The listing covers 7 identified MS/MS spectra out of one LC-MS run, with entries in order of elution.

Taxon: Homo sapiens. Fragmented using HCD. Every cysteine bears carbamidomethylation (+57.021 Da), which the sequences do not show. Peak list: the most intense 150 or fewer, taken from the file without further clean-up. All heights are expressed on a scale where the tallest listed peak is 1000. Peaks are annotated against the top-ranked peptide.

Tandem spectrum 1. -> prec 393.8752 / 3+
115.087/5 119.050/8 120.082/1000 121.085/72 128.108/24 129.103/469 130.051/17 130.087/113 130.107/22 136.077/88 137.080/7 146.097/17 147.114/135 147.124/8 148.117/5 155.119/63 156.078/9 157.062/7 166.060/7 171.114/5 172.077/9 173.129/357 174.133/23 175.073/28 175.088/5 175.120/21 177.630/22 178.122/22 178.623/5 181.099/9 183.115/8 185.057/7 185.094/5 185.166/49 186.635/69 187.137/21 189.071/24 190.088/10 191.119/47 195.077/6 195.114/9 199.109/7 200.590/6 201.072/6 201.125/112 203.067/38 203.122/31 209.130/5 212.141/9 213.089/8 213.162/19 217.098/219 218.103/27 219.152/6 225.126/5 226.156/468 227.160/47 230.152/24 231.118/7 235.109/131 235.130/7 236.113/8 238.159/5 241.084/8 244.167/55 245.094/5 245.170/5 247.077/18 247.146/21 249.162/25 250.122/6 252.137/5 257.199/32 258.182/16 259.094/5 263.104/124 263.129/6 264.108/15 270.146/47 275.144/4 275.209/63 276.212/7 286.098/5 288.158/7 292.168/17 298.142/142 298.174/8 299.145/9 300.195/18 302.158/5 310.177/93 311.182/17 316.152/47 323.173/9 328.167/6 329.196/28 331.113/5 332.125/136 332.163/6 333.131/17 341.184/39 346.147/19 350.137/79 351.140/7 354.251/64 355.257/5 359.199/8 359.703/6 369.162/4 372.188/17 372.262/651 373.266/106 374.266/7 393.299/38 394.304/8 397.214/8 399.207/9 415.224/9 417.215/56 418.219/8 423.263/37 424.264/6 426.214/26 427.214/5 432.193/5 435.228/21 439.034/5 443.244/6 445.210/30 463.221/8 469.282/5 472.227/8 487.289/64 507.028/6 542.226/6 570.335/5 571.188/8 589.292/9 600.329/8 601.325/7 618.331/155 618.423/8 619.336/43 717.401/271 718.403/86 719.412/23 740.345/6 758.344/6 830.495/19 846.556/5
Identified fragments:
120.082 imm(F)
121.085 imm(F) isotope
129.103 y1-H2O
130.087 y1-NH3
130.107 y1-H2O isotope
147.114 y1
148.117 y1 isotope
173.129 int. SI-CO
174.133 int. SI-CO isotope
175.073 int. DS-CO
178.122 y3-NH3 2+
178.623 y3-NH3 2+ isotope
183.115 int. SI-H2O
185.057 int. DS-H2O
185.094 int. DP-CO
185.166 int. IV-CO
186.635 y3 2+
187.137 y3 2+ isotope
201.125 int. SI
203.067 int. DS
203.122 int. VM-CO
213.089 int. DP
213.162 int. IV
226.156 int. PK
227.160 int. PK isotope
231.118 int. VM
235.109 a2
236.113 a2 isotope
245.094 b2-H2O
247.077 int. MD
257.199 y2-H2O
258.182 y2-NH3
263.104 b2
264.108 b2 isotope
275.209 y2
276.212 y2 isotope
298.142 int. DSI-H2O
299.145 int. DSI-H2O isotope
300.195 int. SIV
316.152 int. DSI
332.125 b3-H2O
333.131 b3-H2O isotope
341.184 int. DPK
346.147 int. VMD
350.137 b3
351.140 b3 isotope
354.251 y3-H2O
355.257 y3-H2O isotope
359.199 y6 2+
359.703 y6 2+ isotope
372.262 y3
373.266 y3 isotope
374.266 y3 2nd isotope
415.224 int. DSIV
435.228 a4
445.210 b4-H2O
463.221 b4
469.282 y4-H2O
472.227 int. MDPK
487.289 y4
618.331 y5
619.336 y5 isotope
717.401 y6
718.403 y6 isotope
719.412 y6 2nd isotope
Peptide: FDSIVMDPKK [very high]

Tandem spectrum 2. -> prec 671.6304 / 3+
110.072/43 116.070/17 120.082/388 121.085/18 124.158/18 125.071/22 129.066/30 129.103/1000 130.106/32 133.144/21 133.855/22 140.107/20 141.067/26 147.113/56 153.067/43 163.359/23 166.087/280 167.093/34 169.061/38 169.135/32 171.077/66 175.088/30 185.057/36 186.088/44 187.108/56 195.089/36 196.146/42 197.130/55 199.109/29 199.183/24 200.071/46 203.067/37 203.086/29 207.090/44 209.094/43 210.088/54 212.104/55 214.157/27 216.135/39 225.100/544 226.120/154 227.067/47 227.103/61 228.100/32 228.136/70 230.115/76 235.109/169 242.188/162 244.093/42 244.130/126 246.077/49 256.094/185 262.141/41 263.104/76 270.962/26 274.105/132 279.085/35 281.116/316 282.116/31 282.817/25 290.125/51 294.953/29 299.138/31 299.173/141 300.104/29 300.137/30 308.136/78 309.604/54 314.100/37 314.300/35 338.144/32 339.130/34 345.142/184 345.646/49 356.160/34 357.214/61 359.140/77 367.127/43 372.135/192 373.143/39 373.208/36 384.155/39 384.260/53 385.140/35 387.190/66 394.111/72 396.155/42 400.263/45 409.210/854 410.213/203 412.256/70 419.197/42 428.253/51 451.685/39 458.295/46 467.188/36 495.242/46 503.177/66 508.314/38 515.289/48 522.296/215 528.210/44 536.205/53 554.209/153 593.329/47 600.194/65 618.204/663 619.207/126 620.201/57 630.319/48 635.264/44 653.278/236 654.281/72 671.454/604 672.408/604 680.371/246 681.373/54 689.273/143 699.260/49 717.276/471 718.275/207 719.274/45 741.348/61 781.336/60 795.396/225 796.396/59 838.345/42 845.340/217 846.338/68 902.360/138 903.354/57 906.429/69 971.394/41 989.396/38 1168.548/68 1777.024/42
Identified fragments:
110.072 imm(H)
120.082 imm(F)
121.085 imm(F) isotope
166.087 y1
185.057 int. DS-H2O
186.088 int. QG
203.067 int. DS
207.090 b2-H2O
212.104 int. TQ-H2O
216.135 int. KD-CO
225.100 b2
228.136 int. VQ
230.115 int. TQ
242.188 int. IK
244.093 int. QD
244.130 int. KD
256.094 int. DSA-H2O
263.104 y2-H2O
274.105 int. DSA
279.085 int. M[Oxidation]M
281.116 y2
282.116 y2 isotope
308.136 b3-CH4SO
309.604 b5 2+
345.142 int. TQD
357.214 int. IKD
359.140 b6 2+
372.135 b3
387.190 int. DSAI
394.111 int. M[Oxidation]MD
409.210 y3
410.213 y3 isotope
428.253 int. AIKD
451.685 b8 2+
503.177 b4
522.296 y4
554.209 b5-CH4SO
593.329 y5
600.194 b5-H2O
618.204 b5
619.207 b5 isotope
653.278 b6-CH4SO
654.281 b6-CH4SO isotope
680.371 y6
681.373 y6 isotope
699.260 b6-H2O
717.276 b6
718.275 b6 isotope
719.274 b6 2nd isotope
781.336 b7-CH4SO
795.396 y7
796.396 y7 isotope
845.340 b7
846.338 b7 isotope
902.360 b8
906.429 y8-NH3
971.394 b9-H2O
989.396 b9
1168.548 y11
Peptide: SHM[Oxidation]MDVQGSTQDSAIKDF [high]

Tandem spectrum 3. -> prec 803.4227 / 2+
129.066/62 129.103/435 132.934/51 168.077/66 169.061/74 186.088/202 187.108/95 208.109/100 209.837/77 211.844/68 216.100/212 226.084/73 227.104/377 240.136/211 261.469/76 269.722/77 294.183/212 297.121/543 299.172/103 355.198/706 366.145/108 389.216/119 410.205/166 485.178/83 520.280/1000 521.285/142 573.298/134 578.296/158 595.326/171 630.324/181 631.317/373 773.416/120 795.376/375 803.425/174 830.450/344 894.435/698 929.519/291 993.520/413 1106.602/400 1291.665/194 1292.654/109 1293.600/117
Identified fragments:
186.088 int. QG
187.108 b2
216.100 int. SQ
227.104 int. PE
294.183 y2
299.172 int. GQL
355.198 int. PEK
520.280 y4
521.285 y4 isotope
595.326 b6-H2O
630.324 y5-H2O
631.317 y5-NH3
795.376 y6
803.425 parent 2+
830.450 y7-CH4SO
894.435 y7
929.519 y8-CH4SO
993.520 y8
1106.602 y9
1291.665 y11
Peptide: VSQGQLVVM[Oxidation]QPEKF [very high]

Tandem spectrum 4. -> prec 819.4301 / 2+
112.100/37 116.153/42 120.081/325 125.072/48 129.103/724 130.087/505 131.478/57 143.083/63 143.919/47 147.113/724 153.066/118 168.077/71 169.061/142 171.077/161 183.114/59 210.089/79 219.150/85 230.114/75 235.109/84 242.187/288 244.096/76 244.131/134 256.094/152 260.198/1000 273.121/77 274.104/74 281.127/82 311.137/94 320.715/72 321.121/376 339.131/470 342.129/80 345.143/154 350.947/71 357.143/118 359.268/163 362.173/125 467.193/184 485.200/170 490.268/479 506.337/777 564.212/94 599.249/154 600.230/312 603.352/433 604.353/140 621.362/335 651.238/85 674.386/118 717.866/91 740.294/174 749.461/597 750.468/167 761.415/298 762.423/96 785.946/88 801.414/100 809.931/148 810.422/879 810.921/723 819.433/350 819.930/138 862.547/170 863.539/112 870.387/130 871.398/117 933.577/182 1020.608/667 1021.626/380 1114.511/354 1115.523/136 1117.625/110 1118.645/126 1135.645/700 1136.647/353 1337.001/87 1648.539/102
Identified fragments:
120.081 imm(F)
129.103 y1-H2O
130.087 y1-NH3
147.113 y1
168.077 b2-H2O
169.061 b2-NH3
230.114 int. TQ
242.187 y2-H2O
244.096 int. QD
244.131 int. KD
256.094 b3-NH3
260.198 y2
273.121 b3
274.104 int. DSA
345.143 int. TQD
357.143 b4-NH3
359.268 y3
362.173 int. DFV
485.200 b5-NH3
490.268 int. KDFV
506.337 y4
599.249 b6-H2O
600.230 b6-NH3
603.352 y5-H2O
604.353 y5-H2O isotope
621.362 y5
749.461 y6
750.468 y6 isotope
809.931 parent-H2O 2+
810.422 parent-NH3 2+
810.921 parent-NH3 2+ isotope
862.547 y7
933.577 y8
1020.608 y9
1114.511 b11-NH3
1115.523 b11-NH3 isotope
1117.625 y10-H2O
1135.645 y10
1136.647 y10 isotope
Peptide: QGSTQDSAIKDFVLK picked at isotope +1 [high]

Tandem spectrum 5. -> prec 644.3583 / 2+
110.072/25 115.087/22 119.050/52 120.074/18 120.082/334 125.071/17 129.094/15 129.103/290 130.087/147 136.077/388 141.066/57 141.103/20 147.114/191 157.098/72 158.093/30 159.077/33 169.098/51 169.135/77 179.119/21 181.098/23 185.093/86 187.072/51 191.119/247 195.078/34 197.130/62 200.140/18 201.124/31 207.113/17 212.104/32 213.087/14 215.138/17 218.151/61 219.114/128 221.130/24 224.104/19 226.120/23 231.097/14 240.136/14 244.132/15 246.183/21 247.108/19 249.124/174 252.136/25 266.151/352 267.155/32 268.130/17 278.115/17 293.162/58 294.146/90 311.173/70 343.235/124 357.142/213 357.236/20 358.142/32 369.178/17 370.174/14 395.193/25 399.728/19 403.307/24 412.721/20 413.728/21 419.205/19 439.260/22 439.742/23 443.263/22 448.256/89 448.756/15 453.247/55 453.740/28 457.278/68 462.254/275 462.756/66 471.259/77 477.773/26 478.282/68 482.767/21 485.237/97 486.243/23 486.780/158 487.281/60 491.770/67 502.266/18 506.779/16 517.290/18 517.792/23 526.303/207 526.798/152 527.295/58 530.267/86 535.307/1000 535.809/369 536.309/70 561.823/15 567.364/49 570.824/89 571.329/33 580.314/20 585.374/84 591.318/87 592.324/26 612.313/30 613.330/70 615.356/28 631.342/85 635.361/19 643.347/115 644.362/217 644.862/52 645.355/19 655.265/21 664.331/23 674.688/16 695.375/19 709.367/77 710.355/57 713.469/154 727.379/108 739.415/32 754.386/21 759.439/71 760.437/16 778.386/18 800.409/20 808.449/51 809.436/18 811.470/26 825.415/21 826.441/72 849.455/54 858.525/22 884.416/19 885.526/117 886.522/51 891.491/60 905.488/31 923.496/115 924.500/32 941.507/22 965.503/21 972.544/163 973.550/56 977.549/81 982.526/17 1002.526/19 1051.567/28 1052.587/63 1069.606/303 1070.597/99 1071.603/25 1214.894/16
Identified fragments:
120.082 imm(F)
129.103 y1-H2O
130.087 y1-NH3
141.103 int. AP-CO
147.114 y1
157.098 int. PS-CO
169.098 int. AP
169.135 int. PV-CO
185.093 int. PS
191.119 a2
197.130 int. PV
212.104 int. NP
219.114 b2
244.132 int. DK
246.183 y2
311.173 int. NPV
343.235 y3
357.142 int. PSGD
357.236 y6 2+
358.142 int. PSGD isotope
443.263 y8 2+
457.278 y4
477.773 y9-H2O 2+
485.237 int. PSGDK
486.243 int. PSGDK isotope
486.780 y9 2+
487.281 y9 2+ isotope
526.303 y10-H2O 2+
526.798 y10-NH3 2+
527.295 y10-NH3 2+ isotope
535.307 y10 2+
535.809 y10 2+ isotope
536.309 y10 2+ 2nd isotope
561.823 y11-H2O 2+
570.824 y11 2+
571.329 y11 2+ isotope
585.374 y5
613.330 int. PSGDKK
644.362 parent 2+
644.862 parent 2+ isotope
713.469 y6
811.470 y7-NH3
885.526 y8
886.522 y8 isotope
972.544 y9
973.550 y9 isotope
1052.587 y10-NH3
1069.606 y10
Peptide: FAPSGDKKNPVK [very high]

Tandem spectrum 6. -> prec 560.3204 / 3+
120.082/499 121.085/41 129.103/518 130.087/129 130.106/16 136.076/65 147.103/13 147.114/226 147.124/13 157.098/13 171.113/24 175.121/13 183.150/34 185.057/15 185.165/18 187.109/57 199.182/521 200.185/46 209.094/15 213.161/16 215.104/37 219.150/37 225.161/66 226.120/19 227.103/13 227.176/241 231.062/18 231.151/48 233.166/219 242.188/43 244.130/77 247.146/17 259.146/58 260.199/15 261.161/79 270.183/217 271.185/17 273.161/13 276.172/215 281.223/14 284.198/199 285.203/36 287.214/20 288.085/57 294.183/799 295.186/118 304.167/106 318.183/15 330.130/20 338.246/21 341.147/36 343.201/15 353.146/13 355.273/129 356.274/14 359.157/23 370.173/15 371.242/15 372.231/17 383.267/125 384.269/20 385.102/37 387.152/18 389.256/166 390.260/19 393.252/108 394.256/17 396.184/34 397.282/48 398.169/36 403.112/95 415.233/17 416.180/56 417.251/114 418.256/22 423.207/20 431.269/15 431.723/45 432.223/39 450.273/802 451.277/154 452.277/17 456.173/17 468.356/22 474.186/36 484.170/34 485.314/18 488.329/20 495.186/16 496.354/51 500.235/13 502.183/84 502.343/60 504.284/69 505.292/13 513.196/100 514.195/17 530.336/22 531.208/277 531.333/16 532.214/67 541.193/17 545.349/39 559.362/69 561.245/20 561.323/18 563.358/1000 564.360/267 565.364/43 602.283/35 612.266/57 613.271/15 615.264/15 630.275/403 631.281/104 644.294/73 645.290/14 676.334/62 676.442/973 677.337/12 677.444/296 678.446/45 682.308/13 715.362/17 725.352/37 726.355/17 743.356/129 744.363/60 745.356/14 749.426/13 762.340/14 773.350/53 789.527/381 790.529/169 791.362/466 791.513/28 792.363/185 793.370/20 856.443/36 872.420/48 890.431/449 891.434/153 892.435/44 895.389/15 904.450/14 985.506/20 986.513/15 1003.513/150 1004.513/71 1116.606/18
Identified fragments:
120.082 imm(F)
121.085 imm(F) isotope
129.103 y1-H2O
130.087 y1-NH3
130.106 y1-H2O isotope
147.114 y1
157.098 int. GV
171.113 int. IG
185.165 int. VI-CO
187.109 int. DV-CO
199.182 int. II-CO
200.185 int. II-CO isotope
213.161 int. VI
215.104 int. DV
219.150 int. VF-CO
227.176 int. II
231.062 int. DD
233.166 a2
242.188 int. LK
244.130 b4-NH3 2+
247.146 int. VF
261.161 b2
270.183 int. IGV
271.185 int. IGV isotope
276.172 y2-H2O
284.198 int. IIG
285.203 int. IIG isotope
288.085 int. DGD
294.183 y2
295.186 y2 isotope
304.167 int. GVF
330.130 int. DDV
371.242 b3-H2O
372.231 b3-NH3
383.267 int. IIGV
384.269 int. IIGV isotope
387.152 int. GDDV
389.256 b3
390.260 b3 isotope
393.252 y3
394.256 y3 isotope
396.184 b7 2+
397.282 int. IIIG
403.112 int. DGDD
416.180 int. KDGD
417.251 int. IGVF
418.256 int. IGVF isotope
450.273 y4
451.277 y4 isotope
452.277 y4 2nd isotope
504.284 b4
505.292 b4 isotope
563.358 y5
564.360 y5 isotope
565.364 y5 2nd isotope
676.334 b6
676.442 y6
677.337 b6 isotope
677.444 y6 isotope
678.446 y6 2nd isotope
773.350 b7-H2O
789.527 y7
790.529 y7 isotope
791.362 b7
792.363 b7 isotope
793.370 b7 2nd isotope
872.420 b8-H2O
890.431 b8
891.434 b8 isotope
892.435 b8 2nd isotope
985.506 b9-H2O
986.513 b9-H2O isotope
1003.513 b9
1004.513 b9 isotope
1116.606 b10
Peptide: FLKDGDDVIIIGVFK [very high]

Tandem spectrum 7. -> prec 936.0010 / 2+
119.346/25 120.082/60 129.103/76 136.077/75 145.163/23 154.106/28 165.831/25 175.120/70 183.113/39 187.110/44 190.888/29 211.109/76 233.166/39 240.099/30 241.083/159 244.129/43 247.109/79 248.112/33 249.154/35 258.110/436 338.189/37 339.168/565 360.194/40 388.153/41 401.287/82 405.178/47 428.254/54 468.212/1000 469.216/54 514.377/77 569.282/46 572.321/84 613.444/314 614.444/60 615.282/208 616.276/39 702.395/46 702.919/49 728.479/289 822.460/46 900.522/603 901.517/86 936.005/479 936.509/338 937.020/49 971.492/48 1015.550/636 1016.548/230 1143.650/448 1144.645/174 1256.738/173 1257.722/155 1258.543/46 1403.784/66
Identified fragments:
120.082 imm(F)
183.113 a2
211.109 b2
240.099 int. QE-H2O
244.129 int. KD
258.110 int. QE
339.168 b3
405.178 int. QEF
468.212 b4
469.216 b4 isotope
572.321 y11 2+
615.282 b5
702.395 y13 2+
900.522 y9
901.517 y9 isotope
936.005 parent 2+
936.509 parent 2+ isotope
971.492 b8
1015.550 y10
1016.548 y10 isotope
1403.784 y13
Peptide: [Gln->pyro-Glu]-QVQEFLKDGDDVIIIGV [very high]